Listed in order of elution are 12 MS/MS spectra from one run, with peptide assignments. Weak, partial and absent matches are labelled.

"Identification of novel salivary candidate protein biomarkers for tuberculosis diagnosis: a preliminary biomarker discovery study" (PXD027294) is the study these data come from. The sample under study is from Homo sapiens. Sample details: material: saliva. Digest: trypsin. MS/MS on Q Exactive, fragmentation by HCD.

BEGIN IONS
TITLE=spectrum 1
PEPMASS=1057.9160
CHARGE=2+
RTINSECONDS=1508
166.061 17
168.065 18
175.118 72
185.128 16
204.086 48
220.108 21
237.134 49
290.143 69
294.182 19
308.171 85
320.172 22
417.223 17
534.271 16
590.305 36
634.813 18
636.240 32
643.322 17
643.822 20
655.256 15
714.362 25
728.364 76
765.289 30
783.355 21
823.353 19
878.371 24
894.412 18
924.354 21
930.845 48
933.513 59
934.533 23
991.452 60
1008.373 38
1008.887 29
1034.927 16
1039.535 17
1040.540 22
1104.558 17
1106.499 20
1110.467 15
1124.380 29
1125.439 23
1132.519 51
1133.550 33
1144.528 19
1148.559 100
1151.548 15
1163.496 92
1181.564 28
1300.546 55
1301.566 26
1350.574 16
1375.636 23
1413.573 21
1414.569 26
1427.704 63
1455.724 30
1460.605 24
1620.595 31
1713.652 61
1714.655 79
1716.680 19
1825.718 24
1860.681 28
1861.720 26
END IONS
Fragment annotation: y1+ (175.118), y2+ (290.143), y5+ (636.240), y6+ (765.289), y7+ (878.371), y8+ (991.452), y9+ (1106.499), y10+ (1163.496), y11+ (1300.546), y12+ (1460.605), y13+ (1620.595), y16++ (1008.373), b2+ (237.134), b5+ (655.256), b9+ (1124.380), b11+ (1350.574), b15+ (1825.718), y15-H2O+ (1860.681), y15-H2O++ (930.845)
Possible peptides: {"VHT(fo)EC(cam)C(cam)HGDLLEC(cam)ADDR": "moderate"}

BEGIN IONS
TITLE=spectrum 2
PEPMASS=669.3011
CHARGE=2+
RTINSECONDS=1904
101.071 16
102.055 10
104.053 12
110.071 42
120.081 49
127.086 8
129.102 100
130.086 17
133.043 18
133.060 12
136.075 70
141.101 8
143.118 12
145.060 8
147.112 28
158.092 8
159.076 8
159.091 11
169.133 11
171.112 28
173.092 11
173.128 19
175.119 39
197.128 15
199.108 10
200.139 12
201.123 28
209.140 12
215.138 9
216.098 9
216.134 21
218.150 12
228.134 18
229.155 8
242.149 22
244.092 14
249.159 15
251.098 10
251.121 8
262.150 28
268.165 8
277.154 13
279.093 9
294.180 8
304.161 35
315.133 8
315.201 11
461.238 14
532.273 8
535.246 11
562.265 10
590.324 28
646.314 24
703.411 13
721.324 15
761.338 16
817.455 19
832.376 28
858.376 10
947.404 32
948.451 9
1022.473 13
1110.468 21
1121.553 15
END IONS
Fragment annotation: y1+ (175.119), y2+ (304.161), y5+ (646.314), y6+ (761.338), y7+ (832.376), y8+ (947.404), y9+ (1110.468), b3+ (228.134), y1-NH3+ (158.092), a3+ (200.139), imm. E (102.055), imm. Y (136.075)
Possible peptides: {"GGIYDADLNDER": "very strong"}

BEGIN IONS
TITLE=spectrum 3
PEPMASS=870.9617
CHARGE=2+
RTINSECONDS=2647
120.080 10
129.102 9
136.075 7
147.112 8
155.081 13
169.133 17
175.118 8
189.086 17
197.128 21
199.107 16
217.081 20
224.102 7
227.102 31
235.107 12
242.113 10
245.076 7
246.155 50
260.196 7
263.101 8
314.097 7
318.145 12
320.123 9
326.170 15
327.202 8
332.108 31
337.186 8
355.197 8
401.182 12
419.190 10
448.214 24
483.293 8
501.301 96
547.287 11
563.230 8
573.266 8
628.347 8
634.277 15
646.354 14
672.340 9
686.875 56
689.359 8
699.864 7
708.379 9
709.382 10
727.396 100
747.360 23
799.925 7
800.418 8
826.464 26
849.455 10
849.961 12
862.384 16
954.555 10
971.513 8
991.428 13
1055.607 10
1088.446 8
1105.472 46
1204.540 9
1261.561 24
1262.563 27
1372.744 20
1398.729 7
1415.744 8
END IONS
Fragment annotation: y1+ (147.112), y2+ (260.196), y5+ (501.301), y7+ (727.396), y8+ (826.464), y9+ (954.555), y10+ (1055.607), y13+ (1372.744), y13++ (686.875), y15++ (799.925), y1-H2O+ (129.102), y5-H2O+ (483.293), y7-H2O+ (709.382), b4-H2O+ (448.214), b10-H2O++ (547.287), internal PGS-H2O (224.102), internal PGS (242.113), internal PGY (318.145), internal VPE (326.170), internal PGSI (355.197), internal PGYT (419.190), internal PGYTKV (646.354), imm. Y (136.075)
Possible peptides: {"(carb)-VPEPGYTKVPEPGSIK": "moderate", "VPEPGYTK(carb)VPEPGSIK": "very weak"}
Positional isomers that this scan does not fully resolve.

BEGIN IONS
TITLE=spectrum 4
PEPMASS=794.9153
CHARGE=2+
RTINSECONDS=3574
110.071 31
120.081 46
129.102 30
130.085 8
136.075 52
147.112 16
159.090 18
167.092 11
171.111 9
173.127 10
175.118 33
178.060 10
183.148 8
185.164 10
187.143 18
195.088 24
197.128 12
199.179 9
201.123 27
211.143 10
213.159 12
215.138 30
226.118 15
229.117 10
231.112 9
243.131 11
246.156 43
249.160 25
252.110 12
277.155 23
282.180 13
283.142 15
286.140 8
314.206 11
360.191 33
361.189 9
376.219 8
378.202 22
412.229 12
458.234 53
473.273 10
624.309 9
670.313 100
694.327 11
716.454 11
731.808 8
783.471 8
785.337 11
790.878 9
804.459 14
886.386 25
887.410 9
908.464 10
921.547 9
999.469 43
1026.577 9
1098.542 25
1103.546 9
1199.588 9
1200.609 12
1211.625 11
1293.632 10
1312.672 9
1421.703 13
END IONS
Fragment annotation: y1+ (175.118), y4+ (458.234), y6+ (670.313), y7+ (785.337), y8+ (886.386), y9+ (999.469), y10+ (1098.542), y11+ (1211.625), y12+ (1312.672), b2+ (277.155), b3+ (378.202), b3-H2O+ (360.191), b4-H2O+ (473.273), a2+ (249.160), internal LV-CO (185.164), internal TL-CO (187.143), internal TL-H2O (197.128), internal LV (213.159), internal TL (215.138), internal TLV (314.206), imm. Y (136.075)
Possible peptides: {"LYTLVLTDPDAPS(fo)R": "strong"}

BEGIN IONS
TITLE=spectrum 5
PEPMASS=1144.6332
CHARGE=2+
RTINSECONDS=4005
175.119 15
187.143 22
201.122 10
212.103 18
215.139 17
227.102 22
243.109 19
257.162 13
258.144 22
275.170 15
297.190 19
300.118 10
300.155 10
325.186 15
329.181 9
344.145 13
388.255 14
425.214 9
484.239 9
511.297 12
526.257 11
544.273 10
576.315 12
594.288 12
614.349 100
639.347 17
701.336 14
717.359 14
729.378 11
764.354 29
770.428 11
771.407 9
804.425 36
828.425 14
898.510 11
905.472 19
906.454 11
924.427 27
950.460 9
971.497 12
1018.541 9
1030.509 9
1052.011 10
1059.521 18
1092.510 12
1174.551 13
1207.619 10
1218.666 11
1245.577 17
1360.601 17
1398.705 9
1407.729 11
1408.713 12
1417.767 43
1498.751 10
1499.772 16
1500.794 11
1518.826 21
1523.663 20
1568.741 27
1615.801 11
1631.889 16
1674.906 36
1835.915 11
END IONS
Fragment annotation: y2+ (275.170), y3+ (388.255), y5+ (614.349), y6+ (729.378), y8+ (971.497), y10+ (1207.619), y12+ (1417.767), y13+ (1518.826), y14+ (1631.889), b2+ (215.139), b3+ (329.181), b5+ (544.273), b7+ (770.428), b11+ (1218.666), b15+ (1674.906), y2-H2O+ (257.162), y2-NH3+ (258.144), y13-H2O+ (1500.794), b5-H2O+ (526.257), b6-H2O+ (639.347), a2+ (187.143), internal PLHVE (576.315)
Possible peptides: {"TINQSLLTPLHVEIDPEIQK": "very strong"}

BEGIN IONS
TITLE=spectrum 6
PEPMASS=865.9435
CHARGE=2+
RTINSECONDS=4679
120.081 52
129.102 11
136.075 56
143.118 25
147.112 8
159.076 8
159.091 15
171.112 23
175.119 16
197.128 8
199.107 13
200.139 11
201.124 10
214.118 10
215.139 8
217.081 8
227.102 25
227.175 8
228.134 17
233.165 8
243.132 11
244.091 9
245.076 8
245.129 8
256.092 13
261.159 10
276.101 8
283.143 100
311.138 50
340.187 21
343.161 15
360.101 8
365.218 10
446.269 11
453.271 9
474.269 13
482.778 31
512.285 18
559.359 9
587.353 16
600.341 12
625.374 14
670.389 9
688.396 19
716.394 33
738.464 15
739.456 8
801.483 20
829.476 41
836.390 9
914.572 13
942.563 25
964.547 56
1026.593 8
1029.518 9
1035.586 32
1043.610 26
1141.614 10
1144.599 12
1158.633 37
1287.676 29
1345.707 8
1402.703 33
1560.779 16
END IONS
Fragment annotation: y1+ (175.119), y4+ (474.269), y5+ (587.353), y6+ (716.394), y7+ (829.476), y8+ (942.563), y9+ (1043.610), y10+ (1158.633), y11+ (1287.676), y12+ (1402.703), y14+ (1560.779), b2+ (171.112), b3+ (228.134), y9-NH3+ (1026.593), y10-NH3+ (1141.614), a2+ (143.118), a3+ (200.139), internal DED (360.101)
Possible peptides: {"GLGTDEDTLIEILAS(fo)R": "weak", "GLGTDEDT(fo)LIEILASR": "very weak"}
Positional isomers that this scan does not fully resolve.

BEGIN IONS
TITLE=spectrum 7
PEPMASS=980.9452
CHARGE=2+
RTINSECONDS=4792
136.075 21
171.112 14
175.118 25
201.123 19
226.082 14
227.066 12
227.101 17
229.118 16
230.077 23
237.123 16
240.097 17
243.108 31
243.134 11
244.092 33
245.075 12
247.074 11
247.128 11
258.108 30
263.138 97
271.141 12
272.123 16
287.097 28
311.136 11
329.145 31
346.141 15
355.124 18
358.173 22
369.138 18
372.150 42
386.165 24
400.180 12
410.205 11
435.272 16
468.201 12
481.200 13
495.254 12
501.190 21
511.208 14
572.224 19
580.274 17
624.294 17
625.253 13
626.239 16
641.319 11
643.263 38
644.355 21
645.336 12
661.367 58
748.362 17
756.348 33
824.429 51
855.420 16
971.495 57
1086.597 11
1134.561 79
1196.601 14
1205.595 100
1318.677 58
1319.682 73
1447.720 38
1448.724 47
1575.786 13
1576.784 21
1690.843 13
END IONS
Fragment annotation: y2+ (247.128), b2+ (244.092), b3+ (372.150), b4+ (501.190), b5+ (572.224), b6+ (643.263), b7+ (756.348), b8+ (855.420), y2-H2O+ (229.118), b2-H2O+ (226.082), b2-NH3+ (227.066), b3-NH3+ (355.124), b6-H2O+ (625.253), b6-NH3+ (626.239)
Possible peptides: {"DQQEAALVDMVNDGVEDL": "strong"}

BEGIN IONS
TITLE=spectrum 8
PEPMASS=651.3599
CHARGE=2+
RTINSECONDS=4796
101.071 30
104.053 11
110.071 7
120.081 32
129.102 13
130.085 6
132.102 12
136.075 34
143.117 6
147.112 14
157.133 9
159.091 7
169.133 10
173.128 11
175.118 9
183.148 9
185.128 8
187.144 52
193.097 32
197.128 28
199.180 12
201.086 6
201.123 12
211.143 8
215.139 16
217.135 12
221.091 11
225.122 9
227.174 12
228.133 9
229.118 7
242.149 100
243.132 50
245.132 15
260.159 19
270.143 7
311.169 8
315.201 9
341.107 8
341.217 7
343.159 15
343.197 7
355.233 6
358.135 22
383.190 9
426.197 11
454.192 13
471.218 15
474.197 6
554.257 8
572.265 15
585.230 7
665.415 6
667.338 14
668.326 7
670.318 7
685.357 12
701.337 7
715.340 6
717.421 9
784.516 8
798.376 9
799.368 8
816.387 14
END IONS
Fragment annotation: y1+ (132.102), y2+ (260.159), b2+ (215.139), b3+ (343.197), b5+ (572.265), b6+ (685.357), b7+ (816.387), y2-H2O+ (242.149), y2-NH3+ (243.132), y3-H2O+ (355.233), b2-H2O+ (197.128), b5-H2O+ (554.257), b6-H2O+ (667.338), b6-NH3+ (668.326), b7-H2O+ (798.376), b7-NH3+ (799.368), a2+ (187.144), a3+ (315.201), internal NDI (343.159), internal QND (358.135), internal IQND (471.218), internal NDIM (474.197), imm. Q (101.071), imm. M (104.053)
Possible peptides: {"TIQNDIMLLQL": "very strong"}

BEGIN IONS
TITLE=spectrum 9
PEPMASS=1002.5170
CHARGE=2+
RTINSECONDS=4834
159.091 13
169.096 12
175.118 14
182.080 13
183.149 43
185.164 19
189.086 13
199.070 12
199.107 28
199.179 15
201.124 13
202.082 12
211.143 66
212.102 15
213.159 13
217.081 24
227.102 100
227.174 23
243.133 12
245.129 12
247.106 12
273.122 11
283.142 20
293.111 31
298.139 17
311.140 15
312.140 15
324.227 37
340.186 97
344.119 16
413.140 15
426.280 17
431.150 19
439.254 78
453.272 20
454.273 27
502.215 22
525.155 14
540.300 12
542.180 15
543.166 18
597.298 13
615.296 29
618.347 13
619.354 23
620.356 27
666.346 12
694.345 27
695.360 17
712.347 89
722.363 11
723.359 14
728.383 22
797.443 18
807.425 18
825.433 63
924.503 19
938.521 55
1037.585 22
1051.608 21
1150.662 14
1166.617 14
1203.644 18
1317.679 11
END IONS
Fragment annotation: y1+ (182.080), b2+ (213.159), b9+ (924.503), b10+ (1037.585), b11+ (1150.662), y2-H2O+ (293.111), a2+ (185.164)
Possible peptides: {"LVPLLDTGDIIIDGGNSEY": "moderate"}

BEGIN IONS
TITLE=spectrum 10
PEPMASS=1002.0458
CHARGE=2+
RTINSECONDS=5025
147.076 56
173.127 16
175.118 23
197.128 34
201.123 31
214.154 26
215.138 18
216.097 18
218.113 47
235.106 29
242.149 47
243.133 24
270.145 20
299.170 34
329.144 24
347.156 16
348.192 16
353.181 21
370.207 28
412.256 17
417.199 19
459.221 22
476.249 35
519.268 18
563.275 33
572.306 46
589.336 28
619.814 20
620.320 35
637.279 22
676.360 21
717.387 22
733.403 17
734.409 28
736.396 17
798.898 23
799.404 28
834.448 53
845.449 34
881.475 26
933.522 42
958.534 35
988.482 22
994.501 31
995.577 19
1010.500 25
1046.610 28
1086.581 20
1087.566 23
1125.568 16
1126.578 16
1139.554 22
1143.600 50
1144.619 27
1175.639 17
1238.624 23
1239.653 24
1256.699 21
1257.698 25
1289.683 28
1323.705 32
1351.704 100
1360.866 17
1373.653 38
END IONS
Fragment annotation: y1+ (147.076), y2+ (218.113), y3+ (347.156), b2+ (235.106), b3+ (348.192), b4+ (476.249), b5+ (589.336), b6+ (717.387), b7+ (845.449), b8+ (958.534), b9+ (1086.581), b10+ (1143.600), b11+ (1256.699), y3-H2O+ (329.144), b4-NH3+ (459.221), b5-NH3+ (572.306), b10-NH3+ (1126.578), b11-NH3+ (1239.653), internal IQG (299.170), internal QLQ (370.207), internal IQGL (412.256), internal SSIE (417.199), b11+ 13C (1257.698)
Possible peptides: {"YALQLQQIQGLISSIEAQ": "very strong"}

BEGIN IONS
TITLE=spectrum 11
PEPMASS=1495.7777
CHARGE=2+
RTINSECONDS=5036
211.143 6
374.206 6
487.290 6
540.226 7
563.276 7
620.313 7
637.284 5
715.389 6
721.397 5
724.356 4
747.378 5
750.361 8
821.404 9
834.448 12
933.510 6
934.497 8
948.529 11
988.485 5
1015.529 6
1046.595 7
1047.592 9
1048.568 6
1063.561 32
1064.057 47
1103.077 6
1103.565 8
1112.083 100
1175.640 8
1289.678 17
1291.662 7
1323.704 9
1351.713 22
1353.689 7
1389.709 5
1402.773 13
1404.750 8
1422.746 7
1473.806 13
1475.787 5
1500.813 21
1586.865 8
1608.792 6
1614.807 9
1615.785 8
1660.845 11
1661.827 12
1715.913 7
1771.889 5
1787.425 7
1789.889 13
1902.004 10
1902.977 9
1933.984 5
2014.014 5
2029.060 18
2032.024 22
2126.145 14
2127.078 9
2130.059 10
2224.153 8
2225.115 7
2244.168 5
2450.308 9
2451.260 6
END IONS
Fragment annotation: y6+ (721.397), y9+ (948.529), y10+ (1047.592), y14+ (1500.813), y15+ (1660.845), y16+ (1789.889), y17+ (1902.977), y18+ (2032.024), y20+ (2244.168), b6+ (747.378), y16-H2O+ (1771.889), y18-H2O+ (2014.014)
Possible peptides: {"LMEPIYLVEIQ(deam)C(cam)PEQVVGGIYGVLNR": "strong", "LMEPIYLVEIQC(cam)PEQ(deam)VVGGIYGVLNR": "very weak"}
Positional isomers that this scan does not fully resolve.

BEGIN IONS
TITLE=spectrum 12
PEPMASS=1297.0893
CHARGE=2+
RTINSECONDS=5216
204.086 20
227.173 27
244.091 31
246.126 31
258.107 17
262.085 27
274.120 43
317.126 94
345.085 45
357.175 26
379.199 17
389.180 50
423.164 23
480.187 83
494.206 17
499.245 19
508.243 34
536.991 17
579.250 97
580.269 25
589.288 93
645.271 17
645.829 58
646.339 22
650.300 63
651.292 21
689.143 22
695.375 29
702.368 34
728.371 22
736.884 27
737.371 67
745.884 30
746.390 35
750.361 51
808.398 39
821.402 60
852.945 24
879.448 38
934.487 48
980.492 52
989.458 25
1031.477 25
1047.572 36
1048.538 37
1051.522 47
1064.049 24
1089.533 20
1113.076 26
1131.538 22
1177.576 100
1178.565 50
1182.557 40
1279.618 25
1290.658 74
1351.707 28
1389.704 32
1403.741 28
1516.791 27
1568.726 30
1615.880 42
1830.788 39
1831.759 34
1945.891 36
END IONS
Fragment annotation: y7+ (737.371), y8+ (808.398), y9+ (879.448), y10+ (980.492), y11+ (1051.522), y12+ (1182.557), y15+ (1568.726), y17+ (1830.788), b2+ (317.126), b3+ (480.187), b4+ (579.250), b5+ (650.300), internal C(cam)YV (423.164), internal C(cam)YVA (494.206)
Possible peptides: {"(carb)-LC(cam)YVALDFEQEMATAASSSSLEK": "strong"}